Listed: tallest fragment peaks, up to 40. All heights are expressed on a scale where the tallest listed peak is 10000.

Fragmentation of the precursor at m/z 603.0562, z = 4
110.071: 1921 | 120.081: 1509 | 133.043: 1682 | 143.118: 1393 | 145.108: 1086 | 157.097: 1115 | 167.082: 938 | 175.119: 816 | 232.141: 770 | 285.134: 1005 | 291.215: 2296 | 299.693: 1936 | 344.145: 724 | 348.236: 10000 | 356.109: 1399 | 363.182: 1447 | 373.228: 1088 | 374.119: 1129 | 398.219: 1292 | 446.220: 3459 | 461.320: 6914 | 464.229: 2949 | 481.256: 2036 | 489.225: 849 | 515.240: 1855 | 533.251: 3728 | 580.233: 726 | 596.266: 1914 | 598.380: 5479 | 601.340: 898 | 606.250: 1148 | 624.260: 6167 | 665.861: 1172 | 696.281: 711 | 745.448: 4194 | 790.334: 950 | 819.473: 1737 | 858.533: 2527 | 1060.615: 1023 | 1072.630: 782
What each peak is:
291.215	y1
348.236	y2
461.320	y3
598.380	y4
299.693	y4^2
745.448	y5
373.228	y5^2
858.533	y6
1072.630	y8
601.340	y9^2
665.861	y10^2
232.141	b1
363.182	b2
464.229	b3
624.260	b4
446.220	b3-18
606.250	b4-18
790.334	b6-18
596.266	a4
285.134	int FH
344.145	int EDV
356.109	int EED-18
374.119	int EED
398.219	int LFH
110.071	imm(H)
120.081	imm(F)
133.043	imm(C(cam))
145.108	whole tag
Candidates, best first:
1. (itraq4)-SMTC(cam)PSTGLEEDVLFHIGK(itraq4), probability 99%
Modifications: an iTRAQ 4-plex tag on the N-terminus, carbamidomethylation on C4 and an iTRAQ 4-plex tag on K19
Molecular formula: C99[13C]6H169N25[15N]2O33S2
Error: -0.1 ppm
Backbone bonds with an ion: 13 of 18
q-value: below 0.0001
Organism: Mus musculus
Neutral mass: 2408.196 Da
Stretches of unproven order: P5-L9, D12-V13

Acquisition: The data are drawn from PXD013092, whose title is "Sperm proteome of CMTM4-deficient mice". Material from Mus musculus was analysed. Cleaved with trypsin. Measurements were performed with Q Exactive as the instrument.